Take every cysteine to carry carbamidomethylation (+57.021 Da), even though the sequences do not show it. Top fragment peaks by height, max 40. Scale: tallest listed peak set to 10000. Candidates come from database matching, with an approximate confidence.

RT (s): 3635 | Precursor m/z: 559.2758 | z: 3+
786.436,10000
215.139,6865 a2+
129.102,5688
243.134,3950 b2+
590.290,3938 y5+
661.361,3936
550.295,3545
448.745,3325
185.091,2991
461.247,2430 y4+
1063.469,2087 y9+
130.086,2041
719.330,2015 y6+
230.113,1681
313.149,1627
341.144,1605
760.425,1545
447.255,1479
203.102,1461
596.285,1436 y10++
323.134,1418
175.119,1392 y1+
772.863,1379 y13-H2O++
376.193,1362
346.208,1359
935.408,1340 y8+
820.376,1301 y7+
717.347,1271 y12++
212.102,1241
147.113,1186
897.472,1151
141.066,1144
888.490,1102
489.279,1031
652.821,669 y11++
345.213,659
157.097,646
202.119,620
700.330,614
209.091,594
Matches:
#1 LEELKQDTEEANTR | 99%
Mods: none
Calculated mass: 1674.8061 Da
Share of listed intensity explained: 35%
Bonds covered: 10 of 13
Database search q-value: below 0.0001

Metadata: In terms of species, the sample is from Trichoplax sp. H2. Conditions of this sample: material: whole animals. Peptides were generated by digestion with trypsin. The measurements used Q Exactive as the mass spectrometer and HCD for fragmentation.